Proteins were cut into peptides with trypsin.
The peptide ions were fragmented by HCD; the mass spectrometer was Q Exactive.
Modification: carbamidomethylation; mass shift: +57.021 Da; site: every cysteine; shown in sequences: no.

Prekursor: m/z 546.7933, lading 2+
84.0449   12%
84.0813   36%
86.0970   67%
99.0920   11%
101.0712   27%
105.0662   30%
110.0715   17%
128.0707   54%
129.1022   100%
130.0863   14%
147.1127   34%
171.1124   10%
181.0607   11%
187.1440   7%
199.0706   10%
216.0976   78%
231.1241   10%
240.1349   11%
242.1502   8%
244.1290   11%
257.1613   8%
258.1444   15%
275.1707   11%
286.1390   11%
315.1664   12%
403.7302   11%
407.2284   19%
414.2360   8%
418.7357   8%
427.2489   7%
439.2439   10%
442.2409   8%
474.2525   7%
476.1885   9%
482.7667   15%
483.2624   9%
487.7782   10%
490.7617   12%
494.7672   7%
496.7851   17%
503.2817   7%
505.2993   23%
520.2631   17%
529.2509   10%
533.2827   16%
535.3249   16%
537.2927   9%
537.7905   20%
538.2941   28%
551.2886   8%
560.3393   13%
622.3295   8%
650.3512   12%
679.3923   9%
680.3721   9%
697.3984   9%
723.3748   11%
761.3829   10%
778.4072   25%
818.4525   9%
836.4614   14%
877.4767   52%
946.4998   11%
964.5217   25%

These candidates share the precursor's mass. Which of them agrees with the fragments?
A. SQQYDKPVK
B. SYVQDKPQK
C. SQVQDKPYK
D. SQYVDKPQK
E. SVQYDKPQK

Select C (SQVQDKPYK).

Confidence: 90%
Fragment annotation:
129.1022	y_1-H2O
216.0976	b_2
877.4767	y_7
84.0813	imm(K-NH3)
147.1127	y_1
101.0712	imm(Q)
778.4072	y_6
407.2284	y_3
535.3249	y_4
130.0863	y_1-NH3
650.3512	y_5
315.1664	b_3
84.0449	imm(Q-NH3)
761.3829	y_6-NH3
199.0706	b_2-NH3
439.2439	y_7^2+